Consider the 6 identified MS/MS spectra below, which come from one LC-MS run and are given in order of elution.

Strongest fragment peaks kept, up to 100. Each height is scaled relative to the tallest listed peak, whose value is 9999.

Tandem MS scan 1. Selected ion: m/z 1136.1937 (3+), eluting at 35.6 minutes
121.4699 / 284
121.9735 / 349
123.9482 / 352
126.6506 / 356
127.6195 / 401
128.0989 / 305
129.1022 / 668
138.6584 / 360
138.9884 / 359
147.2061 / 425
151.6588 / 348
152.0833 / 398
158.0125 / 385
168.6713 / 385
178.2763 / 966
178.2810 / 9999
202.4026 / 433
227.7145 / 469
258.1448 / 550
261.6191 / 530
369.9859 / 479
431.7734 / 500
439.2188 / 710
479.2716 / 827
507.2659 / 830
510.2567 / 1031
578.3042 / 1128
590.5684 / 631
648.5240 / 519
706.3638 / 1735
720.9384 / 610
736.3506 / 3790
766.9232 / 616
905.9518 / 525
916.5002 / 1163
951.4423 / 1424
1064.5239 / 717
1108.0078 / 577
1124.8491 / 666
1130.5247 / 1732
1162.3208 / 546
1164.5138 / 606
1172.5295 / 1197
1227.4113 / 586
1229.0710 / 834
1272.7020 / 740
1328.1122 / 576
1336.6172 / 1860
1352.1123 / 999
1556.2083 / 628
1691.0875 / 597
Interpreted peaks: y1-H2O 129.1022; y2-H2O 258.1448; y3 439.2188; a6 479.2716; b6 507.2659; y4 510.2567; b7 578.3042; b8 706.3638; y6 736.3506; b17++ 905.9518; b10 916.5002; y8 951.4423; y9 1064.5239; prec-NH3+++ 1130.5247; b13 1272.7020
Top hit: LGGAAHAQPIKLDYC[+71.0371]SNC[+71.0371]NDELNTPEAYEK, 90%

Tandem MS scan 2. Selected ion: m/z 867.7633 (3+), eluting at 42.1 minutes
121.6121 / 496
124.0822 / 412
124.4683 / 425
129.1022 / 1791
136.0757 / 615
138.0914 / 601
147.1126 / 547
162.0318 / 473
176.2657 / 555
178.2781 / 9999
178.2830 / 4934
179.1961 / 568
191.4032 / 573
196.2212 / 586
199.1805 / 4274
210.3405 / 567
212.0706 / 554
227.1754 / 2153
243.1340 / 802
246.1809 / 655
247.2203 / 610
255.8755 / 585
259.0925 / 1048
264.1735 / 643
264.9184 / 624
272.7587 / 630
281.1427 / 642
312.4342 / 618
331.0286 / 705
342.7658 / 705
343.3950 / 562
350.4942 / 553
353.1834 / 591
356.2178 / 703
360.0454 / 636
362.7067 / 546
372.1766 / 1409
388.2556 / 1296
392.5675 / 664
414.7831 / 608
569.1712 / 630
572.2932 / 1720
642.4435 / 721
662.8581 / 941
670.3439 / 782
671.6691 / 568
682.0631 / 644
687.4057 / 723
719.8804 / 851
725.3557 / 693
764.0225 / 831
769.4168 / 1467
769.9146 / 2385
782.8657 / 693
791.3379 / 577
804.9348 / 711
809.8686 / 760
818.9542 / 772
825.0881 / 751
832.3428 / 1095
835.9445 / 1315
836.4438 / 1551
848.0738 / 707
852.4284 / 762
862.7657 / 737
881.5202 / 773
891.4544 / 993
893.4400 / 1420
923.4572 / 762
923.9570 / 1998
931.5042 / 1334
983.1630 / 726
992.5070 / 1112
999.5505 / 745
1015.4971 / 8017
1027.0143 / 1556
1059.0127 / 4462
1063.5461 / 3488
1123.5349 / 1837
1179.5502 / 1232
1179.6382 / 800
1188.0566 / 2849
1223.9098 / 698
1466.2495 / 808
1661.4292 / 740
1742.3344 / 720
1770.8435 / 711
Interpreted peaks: y1-H2O 129.1022; y1 147.1126; a2 199.1805; b2 227.1754; y2 246.1809; int(PSPA) 353.1834; b3 356.2178; int(LEE) 372.1766; y4 388.2556; b5 572.2932; y13++ 725.3557; y14++ 782.8657; y17-CH4SO++ 891.4544; y17++ 923.4572; y19++ 1015.4971; y20-CH4SO++ 1027.0143; y20++ 1059.0127; y21++ 1123.5349; y22-NH3++ 1179.5502; y22++ 1188.0566
Top hit: LLEESPSPALDSEIREQM(ox)GDAAVK, 90%

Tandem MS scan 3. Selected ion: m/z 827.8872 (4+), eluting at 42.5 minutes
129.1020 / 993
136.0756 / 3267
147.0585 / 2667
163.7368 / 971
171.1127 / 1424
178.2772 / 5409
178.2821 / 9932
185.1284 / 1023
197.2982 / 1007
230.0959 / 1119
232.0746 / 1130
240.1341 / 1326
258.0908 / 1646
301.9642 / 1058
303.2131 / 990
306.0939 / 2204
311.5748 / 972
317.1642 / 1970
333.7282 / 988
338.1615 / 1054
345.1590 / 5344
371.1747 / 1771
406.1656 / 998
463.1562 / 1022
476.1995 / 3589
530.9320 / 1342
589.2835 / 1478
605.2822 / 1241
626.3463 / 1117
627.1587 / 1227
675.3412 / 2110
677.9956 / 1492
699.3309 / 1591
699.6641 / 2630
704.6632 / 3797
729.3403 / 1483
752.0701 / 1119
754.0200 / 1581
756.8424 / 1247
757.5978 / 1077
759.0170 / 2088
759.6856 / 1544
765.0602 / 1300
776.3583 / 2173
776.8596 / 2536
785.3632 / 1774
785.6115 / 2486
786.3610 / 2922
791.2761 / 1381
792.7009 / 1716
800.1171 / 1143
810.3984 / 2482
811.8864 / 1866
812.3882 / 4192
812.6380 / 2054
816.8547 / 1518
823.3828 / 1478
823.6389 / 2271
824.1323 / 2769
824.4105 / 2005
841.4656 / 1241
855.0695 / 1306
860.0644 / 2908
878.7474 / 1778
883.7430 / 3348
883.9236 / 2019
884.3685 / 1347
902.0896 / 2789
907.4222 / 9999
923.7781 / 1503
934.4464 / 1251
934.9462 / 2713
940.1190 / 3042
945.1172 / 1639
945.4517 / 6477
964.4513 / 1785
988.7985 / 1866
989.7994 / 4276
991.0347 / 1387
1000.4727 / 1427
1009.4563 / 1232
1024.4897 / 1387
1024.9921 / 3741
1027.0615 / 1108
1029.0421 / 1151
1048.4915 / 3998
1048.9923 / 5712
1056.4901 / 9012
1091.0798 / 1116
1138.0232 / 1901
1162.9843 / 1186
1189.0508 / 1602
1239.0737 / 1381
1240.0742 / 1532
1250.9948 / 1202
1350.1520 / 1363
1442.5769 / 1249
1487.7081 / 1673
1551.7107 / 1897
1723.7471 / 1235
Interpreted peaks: y1-H2O 129.1020; imm. Y 136.0756; b2 171.1127; y2 303.2131; a3 317.1642; b3 345.1590; y9+++ 371.1747; b4 476.1995; b5 589.2835; y5 675.3412; y18+++ 704.6632; y19+++ 759.0170; y13++ 776.3583; y13++ 13C 776.8596; y27++++ 785.3632; y27++++ 13C 785.6115; y20+++ 792.7009; prec-CH4SO++++ 811.8864; prec-H2O++++ 823.3828; prec-NH3++++ 823.6389; y22+++ 860.0644; y23+++ 883.7430; y15++ 883.9236; y24+++ 907.4222; y16++ 934.4464; y16++ 13C 934.9462; y25+++ 945.1172; y8 964.4513; y26+++ 988.7985; y18-CH4SO++ 1024.4897; y18++ 1056.4901; y19++ 1138.0232; y21++ 1239.0737; y13-CH4SO 1487.7081; y13 1551.7107
Top hit: IGC[+71.0371]MIAATTTYPM[+15.9949]TSKPEDVFAAM[+15.9949]ENERK, 90%

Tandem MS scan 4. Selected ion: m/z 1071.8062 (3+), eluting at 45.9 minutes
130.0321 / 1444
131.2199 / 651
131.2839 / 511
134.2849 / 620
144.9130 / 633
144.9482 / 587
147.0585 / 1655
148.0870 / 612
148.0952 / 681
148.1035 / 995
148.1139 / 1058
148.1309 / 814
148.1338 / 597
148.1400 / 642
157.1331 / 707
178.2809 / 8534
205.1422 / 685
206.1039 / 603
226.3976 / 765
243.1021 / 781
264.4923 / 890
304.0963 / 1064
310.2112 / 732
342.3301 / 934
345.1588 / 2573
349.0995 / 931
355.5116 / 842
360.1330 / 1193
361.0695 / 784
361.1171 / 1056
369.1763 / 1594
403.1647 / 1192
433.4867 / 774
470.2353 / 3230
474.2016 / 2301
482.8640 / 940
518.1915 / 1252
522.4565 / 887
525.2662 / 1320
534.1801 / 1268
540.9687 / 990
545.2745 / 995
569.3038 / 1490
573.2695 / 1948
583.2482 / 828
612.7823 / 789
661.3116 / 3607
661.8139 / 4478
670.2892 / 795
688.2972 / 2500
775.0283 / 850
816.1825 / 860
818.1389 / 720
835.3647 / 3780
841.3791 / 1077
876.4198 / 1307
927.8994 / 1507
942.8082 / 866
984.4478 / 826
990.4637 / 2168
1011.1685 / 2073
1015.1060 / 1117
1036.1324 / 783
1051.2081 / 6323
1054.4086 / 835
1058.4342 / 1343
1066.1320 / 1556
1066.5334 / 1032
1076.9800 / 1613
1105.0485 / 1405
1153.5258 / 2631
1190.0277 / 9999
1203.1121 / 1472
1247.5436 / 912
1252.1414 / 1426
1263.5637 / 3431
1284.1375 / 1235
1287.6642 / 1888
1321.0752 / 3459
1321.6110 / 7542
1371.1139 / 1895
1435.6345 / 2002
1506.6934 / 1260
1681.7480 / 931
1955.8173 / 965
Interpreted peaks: int(C[+71.0371]E) 304.0963; b3 345.1588; int(C[+71.0371]C[+71.0371]) 349.0995; int(C[+71.0371]GQ) 360.1330; int(GC[+71.0371]E) 361.1171; int(C[+71.0371]EV) 403.1647; y4 470.2353; b4 474.2016; int(C[+71.0371]EVD) 518.1915; int(PEGQI) 525.2662; int(C[+71.0371]C[+71.0371]GQ) 534.1801; a5 545.2745; y5 569.3038; b5 573.2695; y11++ 612.7823; y12++ 661.3116; y12++ 13C 661.8139; b6-H2O 670.2892; b6 688.2972; b7 835.3647; y8 876.4198; y16++ 927.8994; y17++ 984.4478; y9 990.4637; y26+++ 1015.1060; prec-NH3+++ 1066.1320; y19++ 1076.9800; y10 1153.5258; y21++ 1190.0277; y22++ 1263.5637; y23++ 1321.0752; y12 1321.6110; y14 1506.6934
Top hit: LGC[+71.0371]EVDFPEGQIC[+71.0371]C[+71.0371]GQPAYNSGYVHDAK, 90%

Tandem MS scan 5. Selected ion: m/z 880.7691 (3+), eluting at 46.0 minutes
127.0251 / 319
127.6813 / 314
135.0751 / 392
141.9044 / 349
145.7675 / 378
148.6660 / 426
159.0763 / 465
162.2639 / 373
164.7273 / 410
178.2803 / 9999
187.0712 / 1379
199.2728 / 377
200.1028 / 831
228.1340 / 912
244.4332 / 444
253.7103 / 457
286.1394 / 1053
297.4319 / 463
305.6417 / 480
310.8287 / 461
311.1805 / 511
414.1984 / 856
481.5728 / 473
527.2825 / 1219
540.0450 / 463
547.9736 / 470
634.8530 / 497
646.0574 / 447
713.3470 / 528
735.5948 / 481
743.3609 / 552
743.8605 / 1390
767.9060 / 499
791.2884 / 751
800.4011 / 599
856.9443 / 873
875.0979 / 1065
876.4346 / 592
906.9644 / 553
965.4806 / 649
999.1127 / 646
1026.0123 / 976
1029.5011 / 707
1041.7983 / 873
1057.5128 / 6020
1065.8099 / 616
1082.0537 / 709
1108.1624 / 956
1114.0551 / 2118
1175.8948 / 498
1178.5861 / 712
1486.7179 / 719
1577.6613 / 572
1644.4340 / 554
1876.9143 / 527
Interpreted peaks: a2 159.0763; b2 187.0712; b3 286.1394; b4 414.1984; b5 527.2825; b7 713.3470; y14++ 743.3609; prec-NH3+++ 875.0979; y17++ 906.9644; y20++ 1057.5128; y21-CH4SO++ 1082.0537; y21++ 1114.0551
Top hit: GEVQIGEDTIIGPHTEIM(ox)NSAIGSR, 90%

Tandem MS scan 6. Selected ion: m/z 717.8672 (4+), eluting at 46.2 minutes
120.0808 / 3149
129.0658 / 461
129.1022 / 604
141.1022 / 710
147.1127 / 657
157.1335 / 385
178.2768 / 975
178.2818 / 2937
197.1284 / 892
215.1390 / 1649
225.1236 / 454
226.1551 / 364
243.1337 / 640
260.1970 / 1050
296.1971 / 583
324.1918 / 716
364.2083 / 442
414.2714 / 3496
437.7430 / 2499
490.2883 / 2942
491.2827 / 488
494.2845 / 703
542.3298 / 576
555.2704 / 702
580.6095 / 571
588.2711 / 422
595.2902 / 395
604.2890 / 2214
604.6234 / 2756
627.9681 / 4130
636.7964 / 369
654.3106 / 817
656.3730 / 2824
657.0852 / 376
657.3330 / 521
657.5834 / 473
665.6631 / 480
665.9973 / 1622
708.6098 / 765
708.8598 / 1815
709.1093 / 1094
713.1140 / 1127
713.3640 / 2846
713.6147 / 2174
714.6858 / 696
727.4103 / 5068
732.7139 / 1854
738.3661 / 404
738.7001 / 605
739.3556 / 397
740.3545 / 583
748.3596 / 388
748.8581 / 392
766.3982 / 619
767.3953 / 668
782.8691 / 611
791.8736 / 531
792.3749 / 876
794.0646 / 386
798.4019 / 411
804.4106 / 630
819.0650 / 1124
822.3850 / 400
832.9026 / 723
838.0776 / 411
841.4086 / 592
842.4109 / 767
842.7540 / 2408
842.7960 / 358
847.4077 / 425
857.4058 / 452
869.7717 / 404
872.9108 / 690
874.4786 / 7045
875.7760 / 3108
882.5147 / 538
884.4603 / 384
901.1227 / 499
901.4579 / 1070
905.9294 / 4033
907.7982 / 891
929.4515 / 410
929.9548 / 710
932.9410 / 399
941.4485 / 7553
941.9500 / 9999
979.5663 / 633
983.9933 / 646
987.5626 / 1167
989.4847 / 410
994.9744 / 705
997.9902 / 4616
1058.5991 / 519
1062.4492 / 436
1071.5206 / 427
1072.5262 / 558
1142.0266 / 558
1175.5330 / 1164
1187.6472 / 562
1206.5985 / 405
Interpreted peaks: imm. F 120.0808; int(GA) 129.0658; y1-H2O 129.1022; a2 141.1022; y1 147.1127; y2 260.1970; y7++ 364.2083; y4 414.2714; y8++ 437.7430; y9++ 494.2845; y5 542.3298; b18+++ 604.2890; b18+++ 13C 604.6234; b19+++ 627.9681; y6 656.3730; b20+++ 665.6631; prec-H2O++++ 713.3640; prec-NH3++++ 713.6147; b21+++ 714.6858; y7 727.4103; b22+++ 738.3661; b22+++ 13C 738.7001; b8 739.3556; b15++ 748.3596; b15++ 13C 748.8581; b16-H2O++ 782.8691; b16++ 791.8736; b16++ 13C 792.3749; b24+++ 819.0650; b17-NH3++ 832.9026; b17++ 841.4086; y8 874.4786; b18++ 905.9294; b19-NH3++ 932.9410; b19++ 941.4485; b19++ 13C 941.9500; y9 987.5626; b20-NH3++ 989.4847; b20++ 997.9902; y10 1058.5991; b21++ 1071.5206; y11 1187.6472
Top hit: APYGGGVHGALYHSQSVEAIFANQPGLK, 90%

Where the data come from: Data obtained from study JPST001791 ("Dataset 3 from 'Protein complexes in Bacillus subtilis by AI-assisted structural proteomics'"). Sample from Bacillus subtilis subsp. subtilis str. 168. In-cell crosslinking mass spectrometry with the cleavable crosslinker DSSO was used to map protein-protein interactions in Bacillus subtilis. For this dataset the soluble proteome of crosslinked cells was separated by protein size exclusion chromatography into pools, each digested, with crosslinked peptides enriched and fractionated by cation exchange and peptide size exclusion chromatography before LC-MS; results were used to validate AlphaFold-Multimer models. Cells crosslinked in suspension with DSSO, lysed; soluble proteome fractionated by protein SEC into pools; tryptic digestion; crosslinked peptides enriched by SCX and separated by peptide SEC; Orbitrap Fusion Lumos or Q Exactive HF LC-MS/MS. Cleaved with trypsin. Instrument of acquisition: Orbitrap Fusion Lumos.